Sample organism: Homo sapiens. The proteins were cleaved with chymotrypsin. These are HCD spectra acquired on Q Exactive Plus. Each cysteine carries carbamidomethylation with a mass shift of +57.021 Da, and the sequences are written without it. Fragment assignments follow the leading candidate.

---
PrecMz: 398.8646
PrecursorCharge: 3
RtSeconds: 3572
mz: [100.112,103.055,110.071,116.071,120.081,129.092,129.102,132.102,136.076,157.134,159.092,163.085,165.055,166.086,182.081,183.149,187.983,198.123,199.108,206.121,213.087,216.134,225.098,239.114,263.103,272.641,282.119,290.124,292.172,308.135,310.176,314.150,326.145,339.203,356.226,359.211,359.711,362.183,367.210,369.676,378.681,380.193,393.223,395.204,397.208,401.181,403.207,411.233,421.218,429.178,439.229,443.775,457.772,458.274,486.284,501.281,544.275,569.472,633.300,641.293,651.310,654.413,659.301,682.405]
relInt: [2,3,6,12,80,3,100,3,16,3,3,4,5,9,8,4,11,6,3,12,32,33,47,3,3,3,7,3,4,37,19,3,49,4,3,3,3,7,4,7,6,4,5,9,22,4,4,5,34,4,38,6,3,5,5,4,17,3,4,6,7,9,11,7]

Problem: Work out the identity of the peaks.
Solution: 110.071 is imm. H | 120.081 is imm. F | 136.076 is imm. Y | 182.081 is y_1 | 198.123 is SK-H2O internal | 199.108 is y_3^2 | 213.087 is PD internal | 216.134 is SK internal | 225.098 is b_2 | 239.114 is HT internal | 263.103 is DF internal | 272.641 is y_4^2 | 308.135 is b_3-H2O | 310.176 is y_2 | 326.145 is b_3 | 369.676 is y_6-H2O^2 | 378.681 is y_6^2 | 397.208 is y_3 | 411.233 is a_4 | 421.218 is b_4-H2O | 439.229 is b_4 | 544.275 is y_4 | 633.300 is b_6-H2O | 641.293 is y_5-H2O | 651.310 is b_6 | 659.301 is y_5

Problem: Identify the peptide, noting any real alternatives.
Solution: SHTLPDFSKY
Assignment confidence: 99%

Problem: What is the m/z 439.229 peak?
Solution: That peak, m/z 439.229, is b_4: the first 4 residues (SHTL), charge 1+.

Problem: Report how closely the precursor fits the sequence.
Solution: We calculate m/z 398.8645, so the error is +0.2 ppm.